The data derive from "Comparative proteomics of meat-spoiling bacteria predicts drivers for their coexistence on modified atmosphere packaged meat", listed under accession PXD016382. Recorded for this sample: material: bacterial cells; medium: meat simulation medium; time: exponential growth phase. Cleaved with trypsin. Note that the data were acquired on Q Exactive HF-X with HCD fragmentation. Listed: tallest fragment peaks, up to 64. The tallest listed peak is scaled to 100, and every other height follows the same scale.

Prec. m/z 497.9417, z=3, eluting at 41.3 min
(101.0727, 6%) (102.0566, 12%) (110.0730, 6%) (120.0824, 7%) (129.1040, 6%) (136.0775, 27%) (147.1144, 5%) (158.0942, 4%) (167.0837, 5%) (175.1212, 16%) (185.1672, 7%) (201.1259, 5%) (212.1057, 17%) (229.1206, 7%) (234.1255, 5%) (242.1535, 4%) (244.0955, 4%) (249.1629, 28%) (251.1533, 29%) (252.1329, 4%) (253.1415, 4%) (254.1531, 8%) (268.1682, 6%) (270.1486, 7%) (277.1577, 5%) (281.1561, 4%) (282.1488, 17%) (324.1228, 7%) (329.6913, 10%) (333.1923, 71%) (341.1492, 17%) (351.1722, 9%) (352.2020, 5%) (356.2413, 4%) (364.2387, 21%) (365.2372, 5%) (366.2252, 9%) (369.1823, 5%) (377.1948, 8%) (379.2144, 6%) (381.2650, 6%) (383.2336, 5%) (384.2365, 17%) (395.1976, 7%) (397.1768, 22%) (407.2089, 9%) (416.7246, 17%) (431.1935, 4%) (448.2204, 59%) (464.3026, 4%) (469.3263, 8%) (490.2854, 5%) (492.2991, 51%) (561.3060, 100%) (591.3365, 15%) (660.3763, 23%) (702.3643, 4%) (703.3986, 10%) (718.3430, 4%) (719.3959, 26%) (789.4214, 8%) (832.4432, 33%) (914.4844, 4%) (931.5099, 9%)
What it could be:
- LHLQPNEVIDGTR | 99%
Mods: none
Formula: C64H106N20O21
Calculated monoisotopic mass: 1490.7841 Da
Precursor error: +12.8 ppm
Explained intensity: 63%
Backbone bonds with an ion: 9 of 12
Neutral mass: 1490.803 Da
Residues the ladder does not order: L1-H2, P5-N6, G11-T12
Assignments:
(101.0727, 6%)[immonium Q] (102.0566, 12%)[immonium E] (110.0730, 6%)[immonium H] (120.0824, 7%)[unassigned] (129.1040, 6%)[unassigned] (136.0775, 27%)[unassigned] (147.1144, 5%)[unassigned] (158.0942, 4%)[y1-NH3] (167.0837, 5%)[unassigned] (175.1212, 16%)[y1] (185.1672, 7%)[unassigned] (201.1259, 5%)[internal EV-CO] (212.1057, 17%)[internal PN] (229.1206, 7%)[internal EV] (234.1255, 5%)[unassigned] (242.1535, 4%)[internal LQ] (244.0955, 4%)[internal NE] (249.1629, 28%)[unassigned] (251.1533, 29%)[b2] (252.1329, 4%)[unassigned] (253.1415, 4%)[unassigned] (254.1531, 8%)[unassigned] (268.1682, 6%)[unassigned] (270.1486, 7%)[unassigned] (277.1577, 5%)[unassigned] (281.1561, 4%)[y5^2] (282.1488, 17%)[unassigned] (324.1228, 7%)[unassigned] (329.6913, 10%)[unassigned] (333.1923, 71%)[y3] (341.1492, 17%)[internal PNE] (351.1722, 9%)[unassigned] (352.2020, 5%)[b6^2] (356.2413, 4%)[unassigned] (364.2387, 21%)[b3] (365.2372, 5%)[unassigned] (366.2252, 9%)[unassigned] (369.1823, 5%)[unassigned] (377.1948, 8%)[unassigned] (379.2144, 6%)[internal HLQ] (381.2650, 6%)[unassigned] (383.2336, 5%)[unassigned] (384.2365, 17%)[unassigned] (395.1976, 7%)[unassigned] (397.1768, 22%)[unassigned] (407.2089, 9%)[unassigned] (416.7246, 17%)[b7^2] (431.1935, 4%)[y4-NH3] (448.2204, 59%)[y4] (464.3026, 4%)[a4] (469.3263, 8%)[unassigned] (490.2854, 5%)[unassigned] (492.2991, 51%)[b4] (561.3060, 100%)[y5] (591.3365, 15%)[unassigned] (660.3763, 23%)[y6] (702.3643, 4%)[unassigned] (703.3986, 10%)[b6] (718.3430, 4%)[unassigned] (719.3959, 26%)[unassigned] (789.4214, 8%)[y7] (832.4432, 33%)[b7] (914.4844, 4%)[b8-NH3] (931.5099, 9%)[b8]